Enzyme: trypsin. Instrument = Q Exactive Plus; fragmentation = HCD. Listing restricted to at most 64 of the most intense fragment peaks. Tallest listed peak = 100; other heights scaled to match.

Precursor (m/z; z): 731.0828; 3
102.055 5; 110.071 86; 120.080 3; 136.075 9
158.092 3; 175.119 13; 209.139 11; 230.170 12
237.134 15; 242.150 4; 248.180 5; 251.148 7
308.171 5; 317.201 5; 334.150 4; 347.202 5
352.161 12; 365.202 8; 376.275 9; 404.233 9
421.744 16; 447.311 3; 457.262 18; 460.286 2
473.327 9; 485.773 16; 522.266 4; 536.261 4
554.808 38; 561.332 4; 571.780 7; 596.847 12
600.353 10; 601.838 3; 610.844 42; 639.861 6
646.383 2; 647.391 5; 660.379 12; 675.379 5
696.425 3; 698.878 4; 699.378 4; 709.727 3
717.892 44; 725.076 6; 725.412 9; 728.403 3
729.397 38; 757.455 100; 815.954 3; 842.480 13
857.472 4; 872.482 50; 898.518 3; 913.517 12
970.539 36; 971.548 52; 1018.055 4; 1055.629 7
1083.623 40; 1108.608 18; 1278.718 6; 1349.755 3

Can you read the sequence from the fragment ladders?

Charge 3+ and m/z 731.0828 put the neutral mass of the precursor at 2190.227 Da.

In the y series, reading runs from the C-terminus and begins at water plus a proton (19.018):
y1 175.119: +156.101 = R
y3 347.202: +172.083 = a gap that fits A + T (order open)
y4 460.286: +113.084 = L/I
y5 561.332: +101.046 = T
y7 757.455: +196.123 = a gap that fits P + V (order open)
y8 872.482: +115.027 = D
y9 971.548: +99.066 = V
y10 1108.608: +137.060 = H
y12 1278.718: +170.110 = a gap that fits A + V, or G + L/I (order open)
y13 1349.755: +71.037 = A
Delta (MH+ - last y): 841.48 = an unresolved gap

The b ions, taken from the N-terminus, build up from a proton (1.007):
b1 317.201: +316.194 = S with the terminal +229.16
b2 404.233: +87.032 = S
b4 600.353: +196.120 = a gap that fits P + V (order open)
b5 729.397: +129.044 = E
b6 842.480: +113.083 = L/I
b7 913.517: +71.037 = A
b8 970.539: +57.022 = G
b9 1083.623: +113.084 = L/I

Reading, N- to C-terminus: [TMT6plex]-SS[gap 196.120]ELAGLHVD[gap 196.123]TL[gap 172.083]R (unresolved stretches are given as masses). L is written for L/I.

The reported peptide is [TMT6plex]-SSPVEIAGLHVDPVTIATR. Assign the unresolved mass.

196.120 Da is PV, whose residues add up to 196.121.
196.123 Da is PV, whose residues add up to 196.121.
172.083 Da is AT, whose residues add up to 172.085.
Its calculated mass is 2190.221 Da, and the precursor gives 2190.227.

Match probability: 99%
Interpreted peaks: y7+ = 757.455 | immonium H = 110.071 | y9+ = 971.548 | y8+ = 872.482 | b12++ = 717.892 | b10++ = 610.844 | b9+ = 1083.623 | b5+ = 729.397 | y10++ = 554.808 | b8+ = 970.539 | y10+ = 1108.608 | int HV = 237.134 | b6+ = 842.480 | y1+ = 175.119 | whole tag = 230.170 | b7+ = 913.517 | b11++ = 660.379 | int HVD = 352.161 | int HV-CO = 209.139 | b4+ = 600.353 | parent-H2O+++ iso1 = 725.412 | b2+ = 404.233 | a9+ = 1055.629 | int LH = 251.148 | y12+ = 1278.718 | parent-H2O+++ = 725.076 | y12++ = 639.861 | y13++ = 675.379 | int GLH = 308.171 | y3+ = 347.202 | b1+ = 317.201 | immonium E = 102.055 | b15-H2O++ = 857.472 | y5+ = 561.332 | int IAG = 242.150 | b10-H2O++ = 601.838 | y13+ = 1349.755 | b14++ = 815.954 | y1-NH3+ = 158.092 | y4+ = 460.286